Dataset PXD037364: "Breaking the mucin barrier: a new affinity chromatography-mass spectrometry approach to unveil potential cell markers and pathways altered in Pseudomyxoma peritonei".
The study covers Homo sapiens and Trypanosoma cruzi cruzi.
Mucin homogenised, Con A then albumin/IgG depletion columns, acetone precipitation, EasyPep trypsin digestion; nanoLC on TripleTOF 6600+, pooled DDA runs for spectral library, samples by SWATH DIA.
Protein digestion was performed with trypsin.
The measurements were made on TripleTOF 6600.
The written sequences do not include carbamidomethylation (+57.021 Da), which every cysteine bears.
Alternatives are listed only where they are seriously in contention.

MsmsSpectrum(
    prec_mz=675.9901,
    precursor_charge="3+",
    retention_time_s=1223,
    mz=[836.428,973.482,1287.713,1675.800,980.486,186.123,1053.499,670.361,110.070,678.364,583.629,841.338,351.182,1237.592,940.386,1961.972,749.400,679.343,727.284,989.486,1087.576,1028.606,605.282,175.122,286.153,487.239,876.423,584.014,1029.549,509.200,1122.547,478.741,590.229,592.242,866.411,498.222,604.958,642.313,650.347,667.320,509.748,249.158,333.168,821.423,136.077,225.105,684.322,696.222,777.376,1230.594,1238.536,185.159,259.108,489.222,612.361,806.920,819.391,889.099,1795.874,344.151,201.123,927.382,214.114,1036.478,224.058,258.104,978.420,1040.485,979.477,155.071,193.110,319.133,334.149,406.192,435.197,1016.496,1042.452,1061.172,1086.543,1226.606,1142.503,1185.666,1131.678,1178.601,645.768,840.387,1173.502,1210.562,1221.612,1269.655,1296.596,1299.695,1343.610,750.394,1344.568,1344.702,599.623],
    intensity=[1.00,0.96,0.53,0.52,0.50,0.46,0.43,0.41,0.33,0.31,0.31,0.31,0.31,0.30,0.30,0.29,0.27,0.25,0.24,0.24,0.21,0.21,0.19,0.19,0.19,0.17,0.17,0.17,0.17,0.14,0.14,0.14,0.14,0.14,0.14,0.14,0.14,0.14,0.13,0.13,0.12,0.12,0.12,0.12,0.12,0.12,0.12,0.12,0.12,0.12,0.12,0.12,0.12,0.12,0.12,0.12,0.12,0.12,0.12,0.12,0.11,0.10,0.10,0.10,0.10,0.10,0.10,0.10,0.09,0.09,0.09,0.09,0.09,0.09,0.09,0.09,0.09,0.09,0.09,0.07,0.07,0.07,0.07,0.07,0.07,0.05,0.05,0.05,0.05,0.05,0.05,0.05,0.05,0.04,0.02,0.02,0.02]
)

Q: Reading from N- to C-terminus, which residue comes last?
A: R, arginine.

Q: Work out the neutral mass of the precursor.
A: In daltons, 2024.948, from (m/z − 1.00728) × 3.

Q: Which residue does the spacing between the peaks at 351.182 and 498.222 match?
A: A residue mass of 147.035, that of methionine (M) with oxidation, matches the observed gap of 147.040.

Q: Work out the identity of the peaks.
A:
y1 +R: 175.122
y6: 678.364
y7 +A: 749.400
y8 +S: 836.428
y9 +H: 973.482
y9²⁺: 487.239
y11 +VL: 1185.666
y12 +N: 1299.695
y12²⁺: 650.347
y15 +M[Oxidation]ND: 1675.800
y16³⁺ +H: 604.958
b3 +NVH: 351.182
b4 +M[Oxidation]: 498.222
b6 +ND: 727.284
b7 +N: 841.338
b8 +V: 940.386
b9 +L: 1053.499
y3-NH3: 286.153
y4-NH3²⁺: 193.110
y8-NH3: 819.391
y9-NH3²⁺: 478.741
b3-H2O: 333.168
b3-NH3: 334.149
b9-CH4SO: 989.486
b9-NH3: 1036.478
b10-NH3: 1173.502
a2: 186.123
H immonium: 110.070

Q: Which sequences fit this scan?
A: NVHM[Oxidation]NDNVLHSAFEVGAR (firm, 99%)